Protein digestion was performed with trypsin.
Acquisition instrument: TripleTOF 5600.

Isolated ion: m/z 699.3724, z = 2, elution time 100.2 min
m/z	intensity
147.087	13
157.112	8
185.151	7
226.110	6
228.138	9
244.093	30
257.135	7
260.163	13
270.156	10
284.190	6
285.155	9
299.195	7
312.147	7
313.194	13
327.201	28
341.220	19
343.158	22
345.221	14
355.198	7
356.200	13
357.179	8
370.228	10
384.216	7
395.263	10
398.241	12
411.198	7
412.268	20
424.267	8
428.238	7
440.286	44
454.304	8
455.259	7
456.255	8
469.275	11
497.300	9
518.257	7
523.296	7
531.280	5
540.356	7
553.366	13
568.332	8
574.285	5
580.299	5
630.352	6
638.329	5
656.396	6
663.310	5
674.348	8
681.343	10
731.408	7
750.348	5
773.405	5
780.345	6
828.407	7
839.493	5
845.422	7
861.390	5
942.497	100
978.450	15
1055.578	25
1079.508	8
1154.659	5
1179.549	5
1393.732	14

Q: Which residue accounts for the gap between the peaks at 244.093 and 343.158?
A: Observed difference: 99.065. Matching residue: valine (V). Residue mass: 99.068.

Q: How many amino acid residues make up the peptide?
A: 14 residues in total.

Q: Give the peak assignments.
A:
- 345.221: y3 +VAR
- 531.280: y5 +AD
- 630.352: y6 +V
- 731.408: y7 +T
- 942.497: y9 +PN
- 1055.578: y10 +L
- 1154.659: y11 +V
- 244.093: b3 +DGA
- 343.158: b4 +V
- 828.407: y8-NH3

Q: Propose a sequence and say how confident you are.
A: DGAVLPNTVADVAR - confident, 99%

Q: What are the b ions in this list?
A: b3 and b4.